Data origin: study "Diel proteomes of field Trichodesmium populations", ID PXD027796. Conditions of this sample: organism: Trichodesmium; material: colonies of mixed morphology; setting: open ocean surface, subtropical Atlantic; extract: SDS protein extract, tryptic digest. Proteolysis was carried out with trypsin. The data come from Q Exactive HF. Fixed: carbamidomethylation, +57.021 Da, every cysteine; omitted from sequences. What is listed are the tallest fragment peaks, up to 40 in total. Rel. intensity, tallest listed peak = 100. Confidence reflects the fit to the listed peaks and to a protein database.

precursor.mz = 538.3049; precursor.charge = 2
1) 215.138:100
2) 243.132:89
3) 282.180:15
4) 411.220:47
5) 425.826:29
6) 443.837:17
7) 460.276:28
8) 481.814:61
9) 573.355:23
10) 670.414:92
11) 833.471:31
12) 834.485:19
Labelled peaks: 460.276 y4, 573.355 y5, 670.414 y6, 833.471 y7, 243.132 b2, 215.138 a2, 282.180 internal PLA, 411.220 internal PLAE
Possible identities:
#1 LEYPLAELK (very high)
Molecular formula: C51H82N10O15; Theoretical neutral mass: 1074.5961 Da; Explained intensity: 77%; Bond coverage: 4 of 8; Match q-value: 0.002; Neutral mass: 1074.595 Da; Residues the ladder does not order: L1-E2, A6-K9